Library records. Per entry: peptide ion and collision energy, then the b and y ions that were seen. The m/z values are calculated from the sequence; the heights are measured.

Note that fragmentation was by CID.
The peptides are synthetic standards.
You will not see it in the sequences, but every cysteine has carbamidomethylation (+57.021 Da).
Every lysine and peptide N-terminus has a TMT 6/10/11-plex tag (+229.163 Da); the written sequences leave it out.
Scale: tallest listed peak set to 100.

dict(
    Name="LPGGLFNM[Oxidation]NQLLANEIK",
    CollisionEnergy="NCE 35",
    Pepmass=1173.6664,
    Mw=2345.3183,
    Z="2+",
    peak_mz=[343.254, 376.276, 489.360, 618.402, 667.434, 732.445, 803.482, 814.502, 916.567, 928.545, 1002.543, 1029.651, 1271.752, 1430.766, 1532.830, 1543.850, 1614.888, 1679.899, 1907.026, 1971.057],
    y=[10, 10, 10, 5, 5, 14, 24, 10, 14, 5, 100, 10, 10, 5, 10, 10, 5, 5, 5, 10],
    annotation=["b1", "y1", "y2", "y3", "b5", "y4", "y5", "b6", "y6", "b7", "y16^2+", "y7", "y9", "b11", "y11", "b12", "b13", "y12", "y15", "b16"]
)

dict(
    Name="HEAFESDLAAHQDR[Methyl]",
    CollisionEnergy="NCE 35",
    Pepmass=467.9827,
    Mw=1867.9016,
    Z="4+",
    peak_mz=[184.118, 189.135, 248.639, 284.158, 285.143, 304.162, 320.662, 342.837, 356.180, 357.692, 367.229, 385.851, 412.722, 422.214, 432.220, 434.874, 458.553, 479.904, 496.272, 501.567, 513.752, 522.590, 523.243, 560.932, 567.309, 569.279, 578.273, 579.785, 615.304, 640.316, 650.822, 651.807, 687.326, 711.353, 714.377, 824.437, 843.420],
    y=[2, 8, 41, 78, 14, 3, 16, 1, 20, 24, 30, 4, 37, 54, 24, 26, 48, 3, 14, 4, 100, 7, 48, 9, 52, 46, 79, 23, 17, 11, 5, 64, 11, 7, 10, 1, 1],
    annotation=["b1^2+", "y1", "b2^2+", "b3^2+", "y4^2+", "y2", "y5^2+", "y9^3+", "y6^2+", "b4^2+", "b1", "y10^3+", "y7^2+", "b5^2+", "y3", "y11^3+", "y12^3+", "b11^3+", "b2", "y13^3+", "y9^2+", "b12^3+", "b7^2+", "b13^3+", "b3", "y4", "y10^2+", "b8^2+", "b9^2+", "y5", "b10^2+", "y11^2+", "y12^2+", "y6", "b4", "y7", "b5"]
)

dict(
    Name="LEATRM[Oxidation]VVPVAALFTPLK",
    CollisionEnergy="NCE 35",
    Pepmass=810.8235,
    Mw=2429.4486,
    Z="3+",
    peak_mz=[293.710, 343.254, 344.234, 376.276, 472.297, 474.263, 489.360, 523.797, 573.331, 586.413, 621.858, 643.408, 644.382, 671.392, 687.460, 706.910, 742.429, 798.971, 800.483, 834.529, 872.505, 923.029, 947.518, 971.555, 1018.650, 1028.097, 1044.608, 1089.687, 1145.655, 1285.808, 1483.850],
    y=[2, 2, 4, 17, 2, 4, 8, 2, 11, 100, 4, 8, 2, 8, 47, 15, 51, 49, 8, 40, 57, 100, 19, 8, 8, 4, 2, 4, 13, 4, 2],
    annotation=["y3^2+", "b1", "y4^2+", "y1", "b2", "b6^2+", "y2", "b7^2+", "b8^2+", "y3", "b9^2+", "y10^2+", "b4", "b10^2+", "y4", "b11^2+", "b12^2+", "b13^2+", "b5", "y5", "b14^2+", "b15^2+", "b6", "b16^2+", "y7", "b17^2+", "y17^2+", "y8", "b8", "y10", "b12"]
)